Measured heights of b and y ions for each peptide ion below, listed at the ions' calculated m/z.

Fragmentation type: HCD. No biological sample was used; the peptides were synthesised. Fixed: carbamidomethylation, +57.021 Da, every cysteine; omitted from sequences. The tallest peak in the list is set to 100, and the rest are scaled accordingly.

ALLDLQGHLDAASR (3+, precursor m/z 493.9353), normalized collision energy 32
175.119  8% y1;
185.128  61% b2;
262.151  6% y2;
298.213  3% b3;
333.188  7% y3;
385.201  25% y7++;
404.225  39% y4;
413.239  3% b4;
413.712  29% y8++;
477.741  26% y9++;
519.252  39% y5;
534.283  62% y10++;
591.797  93% y11++;
632.336  46% y6;
648.339  100% y12++;
704.881  3% y13++;
769.395  22% y7;
826.417  69% y8;
954.475  15% y9;
1067.559  3% y10;
1182.586  1% y11

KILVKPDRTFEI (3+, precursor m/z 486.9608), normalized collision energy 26
132.102  21% y1;
242.186  4% b2;
355.270  4% b3;
439.224  28% y7++;
454.339  13% b4;
503.272  21% y8++;
552.806  13% y9++;
582.434  6% b5;
599.869  6% b10++;
609.348  87% y10++;
664.390  49% b11++;
665.890  100% y11++;
780.389  4% y6;
877.441  43% y7;
1005.536  4% y8

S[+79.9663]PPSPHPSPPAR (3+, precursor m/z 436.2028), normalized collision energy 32
175.119  8% y1;
220.634  17% y4++;
312.677  19% y6++;
343.209  6% y3;
381.206  22% y7++;
429.733  19% y8++;
440.262  46% y4;
473.249  10% y9++;
521.775  34% y10++;
527.294  17% y5;
570.301  4% y11++;
624.346  100% y6;
761.405  7% y7;
858.458  6% y8;
945.490  2% y9

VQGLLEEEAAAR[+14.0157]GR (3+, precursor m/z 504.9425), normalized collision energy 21
228.134  16% b2;
285.156  2% b3;
398.240  2% b4;
437.230  1% y8++;
501.752  6% y9++;
558.294  11% y10++;
614.836  4% y11++;
643.347  100% y12++;
707.376  11% y13++

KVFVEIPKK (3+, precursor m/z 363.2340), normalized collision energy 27
147.113  8% y1;
186.634  18% y3++;
228.171  2% b2;
243.176  7% y4++;
275.208  14% y2;
357.231  5% y6++;
372.261  100% y3;
375.239  9% b3;
430.766  4% y7++;
474.307  19% b4;
480.300  2% y8++;
485.345  12% y4;
603.350  29% b5;
614.387  14% y5;
713.456  11% y6;
716.434  2% b6;
860.524  4% y7

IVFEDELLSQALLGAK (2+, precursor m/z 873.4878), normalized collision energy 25
147.113  8% y1;
213.160  33% b2;
218.150  4% y2;
275.171  38% y3;
360.228  11% b3;
388.255  23% y4;
489.271  10% b4;
501.340  13% y5;
572.377  18% y6;
604.298  10% b5;
693.877  1% y13++;
700.435  22% y7;
733.340  24% b6;
767.412  39% y14++;
787.467  100% y8;
816.946  3% y15++;
846.424  34% b7;
900.551  75% y9;
959.508  18% b8;
1013.635  34% y10;
1046.540  4% b9;
1142.678  20% y11;
1174.599  3% b10;
1245.636  12% b11;
1257.705  36% y12;
1358.720  8% b12;
1386.747  24% y13;
1471.804  5% b13;
1528.826  1% b14;
1533.816  38% y14;
1599.863  2% b15;
1632.884  1% y15

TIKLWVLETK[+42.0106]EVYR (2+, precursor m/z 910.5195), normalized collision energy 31
175.119  14% y1;
215.139  6% b2;
343.234  5% b3;
437.251  4% y3;
456.318  38% b4;
642.397  5% b5;
741.466  6% b6;
803.454  27% y12++;
837.446  23% y6;
966.489  37% y7;
1079.573  75% y8;
1178.642  74% y9;
1364.721  100% y10;
1477.805  39% y11

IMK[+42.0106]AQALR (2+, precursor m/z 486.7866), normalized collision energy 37
175.119  34% y1;
245.132  3% b2;
288.203  4% y2;
359.240  14% y3;
415.237  4% b3;
430.245  16% y7++;
487.299  35% y4;
558.336  100% y5;
728.441  95% y6;
859.482  54% y7

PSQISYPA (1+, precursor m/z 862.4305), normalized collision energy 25
187.108  9% y2;
313.151  55% b3;
350.171  8% y3;
426.235  55% b4;
513.267  38% b5;
676.330  100% b6;
773.383  39% b7

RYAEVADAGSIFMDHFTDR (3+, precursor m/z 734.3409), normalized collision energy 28
175.119  42% y1;
338.164  33% y5++;
391.194  25% y3;
395.678  17% y6++;
403.196  8% b7++;
438.714  25% b8++;
461.198  17% y7++;
467.225  25% b9++;
510.741  17% b10++;
520.251  8% b4;
534.732  67% y8++;
538.262  42% y4;
591.274  17% y9++;
619.320  25% b5;
634.790  17% y10++;
663.301  8% y11++;
675.321  58% y5;
690.357  17% b6;
698.819  33% y12++;
790.348  58% y6;
805.384  75% b7;
832.380  17% b15++;
876.421  17% b8;
921.388  67% y7;
933.442  33% b9;
1013.952  25% b18++;
1020.474  75% b10;
1068.457  100% y8;
1133.559  42% b11;
1181.541  17% y9;
1280.627  17% b12